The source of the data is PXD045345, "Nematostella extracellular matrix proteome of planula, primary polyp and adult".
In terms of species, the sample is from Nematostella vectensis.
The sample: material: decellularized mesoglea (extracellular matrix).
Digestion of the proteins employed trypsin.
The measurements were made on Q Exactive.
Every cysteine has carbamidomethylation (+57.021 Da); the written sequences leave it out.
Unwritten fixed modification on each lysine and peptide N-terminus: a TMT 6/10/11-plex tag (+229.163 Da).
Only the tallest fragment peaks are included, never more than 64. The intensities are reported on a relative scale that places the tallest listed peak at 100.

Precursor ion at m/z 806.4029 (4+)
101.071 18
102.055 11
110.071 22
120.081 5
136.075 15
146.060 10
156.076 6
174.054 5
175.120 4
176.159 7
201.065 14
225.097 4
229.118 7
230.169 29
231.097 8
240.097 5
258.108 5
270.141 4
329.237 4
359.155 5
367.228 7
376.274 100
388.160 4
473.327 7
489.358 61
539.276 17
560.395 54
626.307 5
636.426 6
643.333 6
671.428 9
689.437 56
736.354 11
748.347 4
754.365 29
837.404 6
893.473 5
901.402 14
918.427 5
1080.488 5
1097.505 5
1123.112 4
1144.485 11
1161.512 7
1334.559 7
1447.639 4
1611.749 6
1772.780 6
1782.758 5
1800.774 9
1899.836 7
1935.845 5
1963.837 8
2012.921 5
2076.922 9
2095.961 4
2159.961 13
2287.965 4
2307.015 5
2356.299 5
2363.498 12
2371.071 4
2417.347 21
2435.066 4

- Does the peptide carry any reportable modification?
  Yes, report oxidation on M6 and oxidation to kynurenine on W9.

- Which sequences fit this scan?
  HGDSQM[+15.9949]QDW[+3.9949]LESHYLTEQVEAIK (prob. 90%)

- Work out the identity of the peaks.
  y1+ (376.27), y2+ (489.36), y3+ (560.40), y4+ (689.44), b1+ (367.23), b3+ (539.28), b3++ (270.14), b4+ (626.31), b5+ (754.37), b6+ (901.40), b8+ (1144.49), b9+ (1334.56), b10+ (1447.64), b13+ (1800.77), b14+ (1963.84), b15+ (2076.92), b17+ (2307.02), b18+ (2435.07), y4-H2O+ (671.43), b5-H2O+ (736.35), b6-CH4SO+ (837.40), b13-H2O+ (1782.76), b14-CH4SO+ (1899.84), b15-CH4SO+ (2012.92), b16-H2O+ (2159.96), b16-H2O++ (1080.49), b18-CH4SO+ (2371.07), a13+ (1772.78), a14+ (1935.85), internal-SH (225.10), internal-VE (229.12), internal-TE (231.10), internal-EQ-H2O (240.10), internal-EQ (258.11), internal-TEQ (359.16), internal-SHY (388.16), Q immonium (101.07), E immonium (102.06), H immonium (110.07), Y immonium (136.08), whole tag (230.17)

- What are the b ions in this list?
  b1, b3, b4, b5, b6, b8, b9, b10, b13, b14, b15, b17 and b18.

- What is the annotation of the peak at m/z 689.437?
  For m/z 689.437, the assignment is y4+: the last 4 residues (EAIK), charge 1+.

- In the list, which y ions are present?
  y1, y2, y3 and y4.